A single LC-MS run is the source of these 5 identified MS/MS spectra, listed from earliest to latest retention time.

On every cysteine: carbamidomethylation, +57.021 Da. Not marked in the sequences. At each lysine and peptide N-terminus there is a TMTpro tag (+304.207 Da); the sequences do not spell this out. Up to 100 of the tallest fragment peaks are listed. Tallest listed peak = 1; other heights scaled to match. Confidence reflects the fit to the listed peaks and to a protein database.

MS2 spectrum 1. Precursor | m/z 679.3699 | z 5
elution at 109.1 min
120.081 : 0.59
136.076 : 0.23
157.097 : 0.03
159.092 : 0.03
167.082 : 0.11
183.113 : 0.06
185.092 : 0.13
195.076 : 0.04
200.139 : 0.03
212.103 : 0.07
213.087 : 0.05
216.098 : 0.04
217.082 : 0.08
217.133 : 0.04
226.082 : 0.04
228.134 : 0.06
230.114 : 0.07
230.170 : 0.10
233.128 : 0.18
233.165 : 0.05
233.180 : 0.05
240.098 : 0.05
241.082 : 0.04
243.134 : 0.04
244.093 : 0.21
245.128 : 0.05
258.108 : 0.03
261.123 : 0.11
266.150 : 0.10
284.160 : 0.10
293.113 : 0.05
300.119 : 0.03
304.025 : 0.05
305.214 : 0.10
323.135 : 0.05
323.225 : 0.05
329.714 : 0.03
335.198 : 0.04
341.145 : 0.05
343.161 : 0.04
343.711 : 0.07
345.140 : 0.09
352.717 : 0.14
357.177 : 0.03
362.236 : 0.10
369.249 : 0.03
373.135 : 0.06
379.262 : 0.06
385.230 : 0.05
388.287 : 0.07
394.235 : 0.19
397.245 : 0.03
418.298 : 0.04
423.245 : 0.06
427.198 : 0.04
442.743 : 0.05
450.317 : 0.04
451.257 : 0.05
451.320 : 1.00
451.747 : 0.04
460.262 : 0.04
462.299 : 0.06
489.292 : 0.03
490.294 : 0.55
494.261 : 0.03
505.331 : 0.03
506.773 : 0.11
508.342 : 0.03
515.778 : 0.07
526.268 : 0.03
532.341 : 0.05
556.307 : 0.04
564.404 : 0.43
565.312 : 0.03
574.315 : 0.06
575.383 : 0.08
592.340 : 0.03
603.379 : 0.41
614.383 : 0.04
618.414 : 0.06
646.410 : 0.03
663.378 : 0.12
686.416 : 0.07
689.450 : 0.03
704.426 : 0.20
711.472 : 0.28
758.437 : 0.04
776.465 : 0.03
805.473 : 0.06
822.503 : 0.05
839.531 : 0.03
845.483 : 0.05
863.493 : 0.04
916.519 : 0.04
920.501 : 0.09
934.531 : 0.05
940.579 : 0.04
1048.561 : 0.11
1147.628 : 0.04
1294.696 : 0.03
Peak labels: 451.32 is y1 +K, 564.40 is y2 +L, 711.47 is y3 +F, 839.53 is y4 +Q, 940.58 is y5 +T, 362.24 is b1 +G, 490.29 is b2 +Q, 603.38 is b3 +L, 704.43 is b4 +T, 805.47 is b5 +T, 920.50 is b6 +D, 1048.56 is b7 +Q, 1147.63 is b8 +V, 1294.70 is b9 +F, 822.50 is y4-NH3, 686.42 is b4-H2O, 462.30 is a2, 575.38 is a3, 157.10 is PS-CO internal, 167.08 is PS-H2O internal, 185.09 is PS internal, 200.14 is QV-CO internal, 212.10 is QT-H2O internal, 216.10 is DQ-CO internal, 217.08 is TD internal, 217.13 is FP-CO internal, 228.13 is QV internal, 230.11 is QT internal, 233.13 is PY-CO internal, 240.10 is EQ-H2O internal, 244.09 is DQ internal, 245.13 is FP internal, 258.11 is EQ internal, 261.12 is PY internal, 266.15 is PSV-H2O internal, 284.16 is PSV internal, 343.16 is DQV internal, 345.14 is TDQ internal, 357.18 is LNE internal, 373.14 is NEE internal, 397.25 is PSVL internal, 120.08 is Imm-F, 136.08 is Imm-Y, 305.21 is tag ion
Top candidate: GQLTTDQVFPYPSVLNEEQTQFLK with an M+2 precursor
Probability correct: 0.98
Alternative assignments: n/a
Theoretical neutral mass: 3389.8004 Da; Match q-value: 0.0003

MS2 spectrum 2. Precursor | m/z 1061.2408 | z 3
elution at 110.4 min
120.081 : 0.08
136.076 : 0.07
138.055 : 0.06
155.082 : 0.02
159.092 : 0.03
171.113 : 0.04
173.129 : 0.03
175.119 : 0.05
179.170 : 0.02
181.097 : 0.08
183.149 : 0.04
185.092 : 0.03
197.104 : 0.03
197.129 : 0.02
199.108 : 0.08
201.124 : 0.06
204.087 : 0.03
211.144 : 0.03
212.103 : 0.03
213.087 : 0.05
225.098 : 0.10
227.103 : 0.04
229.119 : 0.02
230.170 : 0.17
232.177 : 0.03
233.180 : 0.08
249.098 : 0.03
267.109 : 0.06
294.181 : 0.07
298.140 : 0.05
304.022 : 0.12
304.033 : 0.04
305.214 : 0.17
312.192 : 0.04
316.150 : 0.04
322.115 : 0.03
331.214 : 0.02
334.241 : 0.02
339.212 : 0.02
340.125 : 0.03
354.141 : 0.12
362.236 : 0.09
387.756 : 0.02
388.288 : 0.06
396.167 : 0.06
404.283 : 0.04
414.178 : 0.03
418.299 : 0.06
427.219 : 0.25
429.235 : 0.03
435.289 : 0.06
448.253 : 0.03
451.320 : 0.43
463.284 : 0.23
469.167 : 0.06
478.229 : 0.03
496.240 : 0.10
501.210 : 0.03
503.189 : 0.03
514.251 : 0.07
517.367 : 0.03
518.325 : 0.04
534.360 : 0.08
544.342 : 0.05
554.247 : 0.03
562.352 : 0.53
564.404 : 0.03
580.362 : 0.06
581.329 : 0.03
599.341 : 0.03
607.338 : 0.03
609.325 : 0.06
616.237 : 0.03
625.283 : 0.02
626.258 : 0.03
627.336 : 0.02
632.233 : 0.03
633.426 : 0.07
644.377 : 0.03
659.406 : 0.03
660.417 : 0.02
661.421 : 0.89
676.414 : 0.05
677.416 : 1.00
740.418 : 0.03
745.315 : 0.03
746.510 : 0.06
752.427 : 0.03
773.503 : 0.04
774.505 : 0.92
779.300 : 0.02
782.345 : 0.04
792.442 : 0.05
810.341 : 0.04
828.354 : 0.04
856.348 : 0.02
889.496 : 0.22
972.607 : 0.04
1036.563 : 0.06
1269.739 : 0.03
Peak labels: 451.32 is y1 +K, 580.36 is y2 +E, 677.42 is y3 +P, 339.21 is y3 2+, 792.44 is y4 +D, 889.50 is y5 +P, 1036.56 is y6 +F, 362.24 is b1 +G, 463.28 is b2 +T, 562.35 is b3 +V, 661.42 is b4 +V, 774.51 is b5 +I, 972.61 is b7 +PT, 659.41 is y3-H2O, 544.34 is b3-H2O, 1269.74 is b10-H2O, 334.24 is a1, 435.29 is a2, 534.36 is a3, 633.43 is a4, 746.51 is a5, 171.11 is PT-CO internal, 173.13 is TV-CO internal, 181.10 is PT-H2O internal, 183.15 is IP-CO internal, 185.09 is PD-CO internal, 197.10 is SH-CO internal, 199.11 is PT internal, 201.12 is TV internal, 211.14 is IP internal, 213.09 is PD internal, 225.10 is SH internal, 227.10 is PE internal, 229.12 is LD internal, 249.10 is HE-H2O internal, 267.11 is HE internal, 294.18 is IPT-H2O internal, 298.14 is LDS-H2O internal, 312.19 is IPT internal, 316.15 is LDS internal, 322.12 is DSH-H2O internal, 340.13 is DSH internal, 354.14 is SHE internal, 396.17 is HEF-H2O internal, 414.18 is HEF internal, 427.22 is PTLD internal, 429.24 is LDSL internal, 469.17 is DSHE internal, 501.21 is SHEF internal, 503.19 is YDSH internal, 514.25 is PTLDS internal, 627.34 is PTLDSL internal, 120.08 is Imm-F, 136.08 is Imm-Y, 305.21 is tag ion
Top candidate: GTVVIPTLDSLLYDSHEFPDPEK with an M+1 precursor
Probability correct: 0.99
Alternative assignments: n/a
Theoretical neutral mass: 3179.6887 Da; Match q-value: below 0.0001

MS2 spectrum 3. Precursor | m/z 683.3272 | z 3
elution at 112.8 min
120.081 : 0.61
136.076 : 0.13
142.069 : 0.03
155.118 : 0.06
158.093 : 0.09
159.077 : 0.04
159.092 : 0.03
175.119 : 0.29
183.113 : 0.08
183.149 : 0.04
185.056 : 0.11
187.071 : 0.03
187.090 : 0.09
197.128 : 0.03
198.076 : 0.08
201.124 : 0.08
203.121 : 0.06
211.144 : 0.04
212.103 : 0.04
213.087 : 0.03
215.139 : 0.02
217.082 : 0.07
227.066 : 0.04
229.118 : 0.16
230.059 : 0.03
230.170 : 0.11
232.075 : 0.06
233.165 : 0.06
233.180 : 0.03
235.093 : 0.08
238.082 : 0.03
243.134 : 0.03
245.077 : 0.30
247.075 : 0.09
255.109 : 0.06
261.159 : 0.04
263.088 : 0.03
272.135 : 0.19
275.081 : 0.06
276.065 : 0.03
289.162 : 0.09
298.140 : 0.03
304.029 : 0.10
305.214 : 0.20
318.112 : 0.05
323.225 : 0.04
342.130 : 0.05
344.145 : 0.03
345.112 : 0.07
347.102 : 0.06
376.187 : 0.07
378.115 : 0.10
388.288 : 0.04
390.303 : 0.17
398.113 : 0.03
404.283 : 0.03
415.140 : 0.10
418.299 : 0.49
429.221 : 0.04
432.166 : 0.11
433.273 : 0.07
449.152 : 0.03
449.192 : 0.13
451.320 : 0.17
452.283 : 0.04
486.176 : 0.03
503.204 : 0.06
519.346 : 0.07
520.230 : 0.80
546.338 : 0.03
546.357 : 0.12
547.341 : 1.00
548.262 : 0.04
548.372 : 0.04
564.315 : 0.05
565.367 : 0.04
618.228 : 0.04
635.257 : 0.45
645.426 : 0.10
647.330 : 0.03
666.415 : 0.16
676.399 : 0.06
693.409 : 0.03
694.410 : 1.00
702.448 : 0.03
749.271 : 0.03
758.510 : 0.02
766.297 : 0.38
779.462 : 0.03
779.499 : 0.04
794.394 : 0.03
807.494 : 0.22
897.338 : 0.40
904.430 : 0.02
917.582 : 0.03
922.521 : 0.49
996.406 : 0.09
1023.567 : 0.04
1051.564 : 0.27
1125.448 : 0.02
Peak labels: 175.12 is y1 +R, 289.16 is y2 +N, 449.19 is y3 +C, 520.23 is y4 +A, 635.26 is y5 +D, 766.30 is y6 +M, 897.34 is y7 +M, 996.41 is y8 +V, 1125.45 is y9 +E, 418.30 is b1 +I, 547.34 is b2 +E, 694.41 is b3 +F, 807.49 is b4 +L, 922.52 is b5 +D, 1051.56 is b6 +E, 158.09 is y1-NH3, 272.14 is y2-NH3, 432.17 is y3-NH3, 503.20 is y4-NH3, 618.23 is y5-NH3, 749.27 is y6-NH3, 676.40 is b3-H2O, 390.30 is a1, 519.35 is a2, 666.42 is a3, 779.50 is a4, 1023.57 is a6, 159.08 is DA-CO internal, 187.07 is DA internal, 201.12 is LD-CO internal, 217.08 is DE-CO internal, 227.07 is DE-H2O internal, 229.12 is LD internal, 232.08 is AC internal, 233.17 is FL-CO internal, 235.09 is MM-CO internal, 245.08 is DE internal, 247.08 is MD internal, 261.16 is FL internal, 263.09 is MM internal, 275.08 is CN internal, 318.11 is MDA internal, 344.15 is DEV internal, 347.10 is DAC internal, 376.19 is FLD internal, 378.12 is MMD internal, 449.15 is MMDA internal, 120.08 is Imm-F, 305.21 is tag ion
Top candidate: IEFLDEVMMDACNR with an M+1 precursor
Probability correct: 0.99
Alternative assignments: n/a
Theoretical neutral mass: 2045.9545 Da; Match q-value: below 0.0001

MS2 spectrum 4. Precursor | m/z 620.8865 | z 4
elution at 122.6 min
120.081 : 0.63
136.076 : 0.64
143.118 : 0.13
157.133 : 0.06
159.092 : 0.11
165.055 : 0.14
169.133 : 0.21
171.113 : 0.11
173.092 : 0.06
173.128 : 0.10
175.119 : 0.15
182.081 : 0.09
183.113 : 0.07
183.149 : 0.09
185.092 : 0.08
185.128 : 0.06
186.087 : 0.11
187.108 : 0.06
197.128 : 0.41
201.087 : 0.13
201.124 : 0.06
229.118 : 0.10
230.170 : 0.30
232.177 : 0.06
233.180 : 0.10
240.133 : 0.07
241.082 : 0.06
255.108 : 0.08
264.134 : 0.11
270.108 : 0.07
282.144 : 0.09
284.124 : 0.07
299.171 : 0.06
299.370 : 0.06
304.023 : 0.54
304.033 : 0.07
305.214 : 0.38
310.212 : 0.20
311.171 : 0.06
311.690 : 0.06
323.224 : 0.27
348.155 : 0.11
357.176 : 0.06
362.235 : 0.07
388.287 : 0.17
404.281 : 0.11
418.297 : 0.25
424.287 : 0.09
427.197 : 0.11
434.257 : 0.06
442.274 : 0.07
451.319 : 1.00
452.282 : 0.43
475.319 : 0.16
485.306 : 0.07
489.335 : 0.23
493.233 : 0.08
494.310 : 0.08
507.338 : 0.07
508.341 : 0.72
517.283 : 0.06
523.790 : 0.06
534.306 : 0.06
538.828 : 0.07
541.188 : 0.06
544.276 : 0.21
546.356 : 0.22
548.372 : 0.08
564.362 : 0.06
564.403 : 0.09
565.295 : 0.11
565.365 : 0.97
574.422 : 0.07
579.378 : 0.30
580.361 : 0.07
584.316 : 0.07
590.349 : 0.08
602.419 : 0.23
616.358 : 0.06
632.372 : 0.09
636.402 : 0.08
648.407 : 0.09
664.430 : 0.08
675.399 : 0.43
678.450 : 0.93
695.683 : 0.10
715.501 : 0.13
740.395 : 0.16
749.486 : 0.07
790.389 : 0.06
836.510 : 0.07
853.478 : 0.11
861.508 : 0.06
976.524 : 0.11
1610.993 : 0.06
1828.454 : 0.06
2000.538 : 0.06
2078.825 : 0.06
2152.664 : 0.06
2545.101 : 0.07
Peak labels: 451.32 is y1 +K, 508.34 is y2 +G, 579.38 is y3 +A, 749.49 is y5 +GL, 836.51 is y6 +S, 452.28 is b1 +F, 565.37 is b2 +I, 678.45 is b3 +L, 424.29 is a1, 264.13 is PPS-H2O internal, 282.14 is PPS internal, 299.17 is GLAG internal, 310.21 is PVI internal, 348.16 is PSY internal, 544.28 is PPSYV internal, 120.08 is Imm-F, 136.08 is Imm-Y, 305.21 is tag ion
Top candidate: FILPPSYVPVILSGLAGK with an M+1 precursor
Probability correct: 0.90
Alternative assignments: n/a
Theoretical neutral mass: 2478.5111 Da; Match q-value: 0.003

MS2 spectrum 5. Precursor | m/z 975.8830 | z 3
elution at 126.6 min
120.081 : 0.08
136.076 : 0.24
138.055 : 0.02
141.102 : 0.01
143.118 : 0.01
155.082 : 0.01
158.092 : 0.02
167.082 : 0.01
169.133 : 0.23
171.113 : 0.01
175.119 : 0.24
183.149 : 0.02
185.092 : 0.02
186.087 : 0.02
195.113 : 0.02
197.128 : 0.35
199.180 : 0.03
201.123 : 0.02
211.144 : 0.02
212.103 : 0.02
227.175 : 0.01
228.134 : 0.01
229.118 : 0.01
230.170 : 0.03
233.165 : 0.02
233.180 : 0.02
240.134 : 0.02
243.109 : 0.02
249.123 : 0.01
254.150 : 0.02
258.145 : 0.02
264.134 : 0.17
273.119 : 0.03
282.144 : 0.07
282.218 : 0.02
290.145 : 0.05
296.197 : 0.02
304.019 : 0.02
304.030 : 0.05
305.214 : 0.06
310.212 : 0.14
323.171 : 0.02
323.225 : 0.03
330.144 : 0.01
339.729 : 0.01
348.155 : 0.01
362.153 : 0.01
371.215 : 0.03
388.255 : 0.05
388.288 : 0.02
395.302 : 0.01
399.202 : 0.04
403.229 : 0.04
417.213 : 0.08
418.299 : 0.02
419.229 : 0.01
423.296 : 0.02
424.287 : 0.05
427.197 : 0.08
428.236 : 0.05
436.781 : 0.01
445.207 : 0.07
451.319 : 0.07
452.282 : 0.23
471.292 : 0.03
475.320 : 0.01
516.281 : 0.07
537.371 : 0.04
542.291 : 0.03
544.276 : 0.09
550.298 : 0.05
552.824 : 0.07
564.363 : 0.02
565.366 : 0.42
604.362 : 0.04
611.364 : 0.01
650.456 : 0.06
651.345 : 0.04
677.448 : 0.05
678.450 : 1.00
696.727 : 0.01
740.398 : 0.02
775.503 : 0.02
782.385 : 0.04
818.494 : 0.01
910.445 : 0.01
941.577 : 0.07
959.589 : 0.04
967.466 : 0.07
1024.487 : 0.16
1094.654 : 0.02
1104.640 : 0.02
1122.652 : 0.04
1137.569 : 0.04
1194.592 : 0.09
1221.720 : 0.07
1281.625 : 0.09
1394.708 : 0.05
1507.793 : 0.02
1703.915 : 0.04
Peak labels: 175.12 is y1 +R, 290.15 is y2 +D, 403.23 is y3 +I, 550.30 is y4 +F, 651.35 is y5 +T, 782.39 is y6 +M, 910.45 is y7 +Q, 967.47 is y8 +G, 1024.49 is y9 +G, 1137.57 is y10 +L, 1194.59 is y11 +G, 1281.63 is y12 +S, 1394.71 is y13 +L, 1507.79 is y14 +I, 1703.92 is y16 +PV, 452.28 is b1 +F, 565.37 is b2 +I, 678.45 is b3 +L, 775.50 is b4 +P, 959.59 is b6 +PS, 1122.65 is b7 +Y, 1221.72 is b8 +V, 158.09 is y1-NH3, 273.12 is y2-NH3, 941.58 is b6-H2O, 1104.64 is b7-H2O, 424.29 is a1, 537.37 is a2, 650.46 is a3, 1094.65 is a7, 143.12 is GL-CO internal, 167.08 is PS-H2O internal, 169.13 is VP-CO internal, 171.11 is GL internal, 183.15 is LP-CO internal, 185.09 is PS internal, 186.09 is GQ internal, 195.11 is PP internal, 197.13 is VP internal, 199.18 is IL-CO internal, 201.12 is LS internal, 211.14 is LP internal, 227.18 is IL internal, 228.13 is GLG internal, 229.12 is ID internal, 240.13 is LSG-H2O internal, 243.11 is GGQ internal, 249.12 is TF internal, 258.15 is LSG internal, 264.13 is PPS-H2O internal, 282.14 is PPS internal, 296.20 is VPV internal, 310.21 is PVI internal, 330.14 is PSY-H2O internal, 348.16 is PSY internal, 423.30 is PVIL internal, 445.21 is PPSY internal, 544.28 is PPSYV internal, 120.08 is Imm-F, 136.08 is Imm-Y, 305.21 is tag ion
Top candidate: FILPPSYVPVILSGLGGQMTFIDR with an M+1 precursor
Probability correct: 0.99
Alternative assignments: n/a
Theoretical neutral mass: 2923.6206 Da; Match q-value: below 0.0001

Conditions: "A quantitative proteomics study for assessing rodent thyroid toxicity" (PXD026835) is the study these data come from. The biological material was derived from Rattus norvegicus. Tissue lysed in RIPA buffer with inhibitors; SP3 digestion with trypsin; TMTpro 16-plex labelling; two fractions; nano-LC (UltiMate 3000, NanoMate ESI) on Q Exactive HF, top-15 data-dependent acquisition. The sample: strain: Wistar (RjHan:WI), male; material: liver; fraction: 2. Digested with trypsin. MS2 spectra: HCD, acquired on Q Exactive HF.